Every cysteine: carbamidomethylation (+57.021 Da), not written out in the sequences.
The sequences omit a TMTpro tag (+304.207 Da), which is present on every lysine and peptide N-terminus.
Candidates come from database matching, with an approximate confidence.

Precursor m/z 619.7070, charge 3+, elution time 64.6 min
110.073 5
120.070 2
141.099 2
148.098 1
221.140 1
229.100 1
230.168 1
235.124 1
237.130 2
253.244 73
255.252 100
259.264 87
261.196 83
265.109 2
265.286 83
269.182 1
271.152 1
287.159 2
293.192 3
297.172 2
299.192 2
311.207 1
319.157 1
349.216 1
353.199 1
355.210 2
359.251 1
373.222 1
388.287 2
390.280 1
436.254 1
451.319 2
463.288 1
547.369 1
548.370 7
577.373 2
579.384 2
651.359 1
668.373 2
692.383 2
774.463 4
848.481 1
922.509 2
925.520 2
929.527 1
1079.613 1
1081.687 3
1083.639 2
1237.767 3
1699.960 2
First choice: MTNKPEPK
How sure: probable
Calculated monoisotopic mass: 1856.1011 Da | Mass error: -1.1 ppm | Share of listed intensity explained: 3% | Order not shown by the fragments: T2-K4, P5-E6
Interpreted peaks: {"y1": 451.319, "y2": 548.370, "y4": 774.463, "b1": 436.254, "b4": 1083.639}

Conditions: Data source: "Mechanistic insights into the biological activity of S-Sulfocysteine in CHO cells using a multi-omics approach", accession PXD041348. The sample under study is from Cricetulus griseus. Experimental condition: run type: fraction series; strain: CHO-K1 GS; material: cells; extract: tryptic peptides, high pH reversed-phase fraction; fraction: fraction 4. Proteolysis: trypsin. Spectra were acquired on timsTOF Pro.